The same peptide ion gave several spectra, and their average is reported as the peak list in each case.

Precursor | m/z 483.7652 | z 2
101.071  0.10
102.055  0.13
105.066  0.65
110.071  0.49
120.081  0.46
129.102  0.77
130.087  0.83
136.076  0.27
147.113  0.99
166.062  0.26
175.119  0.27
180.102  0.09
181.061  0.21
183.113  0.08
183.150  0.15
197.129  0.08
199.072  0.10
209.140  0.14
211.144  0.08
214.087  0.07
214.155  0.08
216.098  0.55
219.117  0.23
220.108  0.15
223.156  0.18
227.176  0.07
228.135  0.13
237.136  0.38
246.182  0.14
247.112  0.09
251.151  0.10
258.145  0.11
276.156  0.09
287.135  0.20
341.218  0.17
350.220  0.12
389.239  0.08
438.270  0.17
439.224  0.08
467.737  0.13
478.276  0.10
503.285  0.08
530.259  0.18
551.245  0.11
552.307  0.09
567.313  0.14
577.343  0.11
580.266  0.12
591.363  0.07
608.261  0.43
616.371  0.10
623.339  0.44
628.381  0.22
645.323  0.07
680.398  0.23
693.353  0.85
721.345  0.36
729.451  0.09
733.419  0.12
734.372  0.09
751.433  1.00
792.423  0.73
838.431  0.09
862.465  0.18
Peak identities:
y1 +K 147.113
y2 +V 246.182
y5 +E[Cation:Na]GL 567.313
y6 +I 680.398
y7 +A 751.433
b2 +SQ 216.098
b3 +A 287.135
b5 +IE[Cation:Na] 551.245
b6 +G 608.261
b7 +L 721.345
y1-H2O 129.102
y1-NH3 130.087
y7-H2O 733.419
y8-NH3 862.465
b2-NH3 199.072
a6 580.266
a7 693.353
Imm-Q 101.071
Peptide: SQAIEGLVK with a sodium ion in place of a proton (+21.982 Da); the site is not settled
Posterior probability: 0.99
Also possible: none close
Protein match: Trigger factor (tig, P0A850)
Location: 288-296

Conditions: Sample species: Escherichia coli. Fragmentation technique: HCD.